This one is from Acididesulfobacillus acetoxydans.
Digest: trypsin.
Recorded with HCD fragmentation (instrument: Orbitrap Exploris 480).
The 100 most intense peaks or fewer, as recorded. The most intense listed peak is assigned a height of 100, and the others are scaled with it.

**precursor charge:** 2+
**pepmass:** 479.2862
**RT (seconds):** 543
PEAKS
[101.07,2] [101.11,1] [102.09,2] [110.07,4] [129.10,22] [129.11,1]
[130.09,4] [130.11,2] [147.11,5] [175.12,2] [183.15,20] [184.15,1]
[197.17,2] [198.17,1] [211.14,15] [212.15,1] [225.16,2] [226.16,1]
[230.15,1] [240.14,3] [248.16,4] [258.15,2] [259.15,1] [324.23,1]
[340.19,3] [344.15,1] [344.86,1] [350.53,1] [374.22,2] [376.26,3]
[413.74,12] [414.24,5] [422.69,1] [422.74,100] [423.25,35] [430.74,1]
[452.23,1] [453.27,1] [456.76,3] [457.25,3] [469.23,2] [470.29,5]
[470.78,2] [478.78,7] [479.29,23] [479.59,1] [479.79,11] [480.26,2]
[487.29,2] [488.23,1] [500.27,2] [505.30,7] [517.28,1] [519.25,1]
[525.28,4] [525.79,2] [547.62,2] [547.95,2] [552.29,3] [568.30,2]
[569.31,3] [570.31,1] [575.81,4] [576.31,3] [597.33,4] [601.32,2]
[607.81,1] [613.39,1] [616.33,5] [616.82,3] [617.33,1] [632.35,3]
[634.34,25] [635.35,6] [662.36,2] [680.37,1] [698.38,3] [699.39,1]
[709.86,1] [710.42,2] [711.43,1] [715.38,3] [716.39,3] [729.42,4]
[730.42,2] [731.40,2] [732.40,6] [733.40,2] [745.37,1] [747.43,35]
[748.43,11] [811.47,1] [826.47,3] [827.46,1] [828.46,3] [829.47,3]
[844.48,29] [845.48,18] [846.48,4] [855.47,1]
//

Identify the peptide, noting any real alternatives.
LPLEEKTK
Chance of being right: 99%

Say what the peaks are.
101.11 immonium K, 129.10 y1-H2O, 130.09 y1-NH3, 130.11 y1-H2O 13C, 147.11 y1, 183.15 a2, 184.15 a2 13C, 211.14 b2, 212.15 b2 13C, 230.15 y2-H2O, 240.14 internal-EK-H2O, 248.16 y2, 258.15 internal-EK, 324.23 b3, 340.19 internal-PLE, 374.22 y6²⁺, 376.26 y3, 413.74 y7-H2O²⁺, 414.24 y7-H2O²⁺ 13C, 422.74 y7²⁺, 423.25 y7²⁺ 13C, 453.27 b4, 469.23 internal-PLEE, 470.29 p-H2O²⁺, 470.78 p-NH3²⁺, 479.29 p²⁺, 479.79 p²⁺ 13C, 487.29 y4-H2O, 500.27 internal-LEEK, 505.30 y4, 616.33 y5-H2O, 634.34 y5, 635.35 y5 13C, 698.38 internal-PLEEKT, 699.39 internal-PLEEKT 13C, 710.42 b6, 711.43 b6 13C, 729.42 y6-H2O, 747.43 y6, 748.43 y6 13C, 811.47 b7, 826.47 y7-H2O, 844.48 y7, 845.48 y7 13C, 846.48 y7 13C2

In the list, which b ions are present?
b2, b3, b4, b6 and b7.

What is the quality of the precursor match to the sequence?
Since the calculated m/z is 479.2844, the error works out to +3.8 ppm.